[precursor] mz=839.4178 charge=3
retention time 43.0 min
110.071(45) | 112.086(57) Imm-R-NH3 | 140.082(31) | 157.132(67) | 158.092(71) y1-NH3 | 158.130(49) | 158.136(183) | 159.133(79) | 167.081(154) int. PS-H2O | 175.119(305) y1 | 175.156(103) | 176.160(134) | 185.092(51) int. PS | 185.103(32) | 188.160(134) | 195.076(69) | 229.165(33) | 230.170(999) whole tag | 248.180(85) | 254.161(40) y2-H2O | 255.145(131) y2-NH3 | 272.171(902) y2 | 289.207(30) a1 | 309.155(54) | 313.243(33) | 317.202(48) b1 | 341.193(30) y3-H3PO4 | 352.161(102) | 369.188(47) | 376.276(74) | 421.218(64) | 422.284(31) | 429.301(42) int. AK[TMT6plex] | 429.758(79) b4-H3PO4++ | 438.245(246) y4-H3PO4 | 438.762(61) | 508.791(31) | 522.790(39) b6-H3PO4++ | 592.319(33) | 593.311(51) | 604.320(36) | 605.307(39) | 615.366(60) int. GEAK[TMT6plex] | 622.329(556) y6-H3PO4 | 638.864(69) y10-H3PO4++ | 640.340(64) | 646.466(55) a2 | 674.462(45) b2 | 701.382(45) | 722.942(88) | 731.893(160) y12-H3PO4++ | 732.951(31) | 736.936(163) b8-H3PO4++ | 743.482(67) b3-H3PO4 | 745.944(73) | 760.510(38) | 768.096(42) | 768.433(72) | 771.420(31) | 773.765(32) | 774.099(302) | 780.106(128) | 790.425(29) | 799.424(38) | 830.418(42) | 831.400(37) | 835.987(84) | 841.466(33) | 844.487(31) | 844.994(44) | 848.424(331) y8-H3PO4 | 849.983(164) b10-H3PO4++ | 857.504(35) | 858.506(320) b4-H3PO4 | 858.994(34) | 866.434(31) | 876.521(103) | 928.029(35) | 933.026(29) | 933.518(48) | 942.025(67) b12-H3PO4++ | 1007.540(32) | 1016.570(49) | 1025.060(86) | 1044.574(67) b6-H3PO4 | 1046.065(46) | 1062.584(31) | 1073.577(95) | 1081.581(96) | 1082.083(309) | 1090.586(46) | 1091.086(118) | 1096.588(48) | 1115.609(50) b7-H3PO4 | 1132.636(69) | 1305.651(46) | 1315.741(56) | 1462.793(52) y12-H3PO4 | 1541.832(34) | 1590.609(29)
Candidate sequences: {"[TMT6plex]-SK[TMT6plex]S[Phospho]DGEAK[TMT6plex]PEPSPS[Phospho]PR": 0.98}
PTMs: a TMT 6/10/11-plex tag on the N-terminus, a TMT 6/10/11-plex tag on K2, phosphorylation on S3, a TMT 6/10/11-plex tag on K8 and phosphorylation on S14
Molecular formula: C93[13C]12H175N24[15N]3O39P2
Precursor error: -0.5 ppm
Bonds covered: 4 of 15
Protein: DNA (cytosine-5)-methyltransferase 1 (DNMT1, P26358)
Organism: Homo sapiens
Order not shown by the fragments: S3-S14

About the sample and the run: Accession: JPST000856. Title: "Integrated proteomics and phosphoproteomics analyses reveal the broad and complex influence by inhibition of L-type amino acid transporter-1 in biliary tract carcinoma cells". The sample derives from Homo sapiens. Sample conditions: strain: KKU-100; material: biliary tract cancer cells; extract: IMAC phosphopeptide enrichment. Proteins were proteolysed with trypsin. Measurements were performed with Q Exactive as the instrument.